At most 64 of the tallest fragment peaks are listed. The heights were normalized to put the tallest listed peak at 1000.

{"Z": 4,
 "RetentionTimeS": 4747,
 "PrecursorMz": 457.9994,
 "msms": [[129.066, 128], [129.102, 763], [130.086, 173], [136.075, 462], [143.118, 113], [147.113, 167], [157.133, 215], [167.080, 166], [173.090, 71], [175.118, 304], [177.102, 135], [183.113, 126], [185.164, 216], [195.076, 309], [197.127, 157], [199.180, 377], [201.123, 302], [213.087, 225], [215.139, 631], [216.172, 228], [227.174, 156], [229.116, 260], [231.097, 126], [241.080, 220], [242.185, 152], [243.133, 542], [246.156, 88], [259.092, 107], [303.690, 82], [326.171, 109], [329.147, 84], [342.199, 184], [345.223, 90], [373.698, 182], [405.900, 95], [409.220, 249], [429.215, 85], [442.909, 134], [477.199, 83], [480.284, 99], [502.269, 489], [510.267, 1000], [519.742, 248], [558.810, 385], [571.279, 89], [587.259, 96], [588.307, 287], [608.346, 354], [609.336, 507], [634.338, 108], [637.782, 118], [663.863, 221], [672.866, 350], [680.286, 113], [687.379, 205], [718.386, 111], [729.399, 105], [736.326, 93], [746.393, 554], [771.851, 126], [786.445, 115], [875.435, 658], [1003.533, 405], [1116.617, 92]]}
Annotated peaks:
y1 +R	175.118
y2 +A	246.156
y3 +Y	409.220
y4 +T	510.267
y5 +V	609.336
y6 +H	746.393
y6(2+)	373.698
y7 +E	875.435
y8 +K	1003.533
y8(2+)	502.269
y9 +I	1116.617
y9(2+)	558.810
y10(2+) +V	608.346
y10(3+)	405.900
y11(2+) +E	672.866
b2 +EE	259.092
y7-18(2+)	429.215
y11-18(2+)	663.863
b2-18	241.080
a2	231.097
int. VT-18	183.113
int. IL-28	199.180
int. VT	201.123
int. EI-28	215.139
int. IL	227.174
int. EV	229.116
int. IK	242.185
int. EI	243.133
int. LEV	342.199
Y immonium	136.075
Sequence: EEILEVIKEHVTYAR
Assignment confidence: 99%
Elemental formula: C82H133N21O26 | Precursor mass error: -2.5 ppm | Explained intensity: 63% | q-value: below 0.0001 | Source protein: 2-isopropylmalate synthase (leuA, A0AAX1K392) | Residues: 115-129 | Taxon: Streptococcus mutans | Precursor neutral mass: 1827.968 Da

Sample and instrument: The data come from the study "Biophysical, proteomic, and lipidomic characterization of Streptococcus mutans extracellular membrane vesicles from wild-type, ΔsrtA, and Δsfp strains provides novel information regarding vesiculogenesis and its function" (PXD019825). Material from Streptococcus mutans serotype C was analysed. Conditions of this sample: material: cytoplasmic membrane; medium: Terleckyj defined medium; genotype: wild type. Protein digestion was performed with trypsin. Acquisition was done on Q Exactive HF.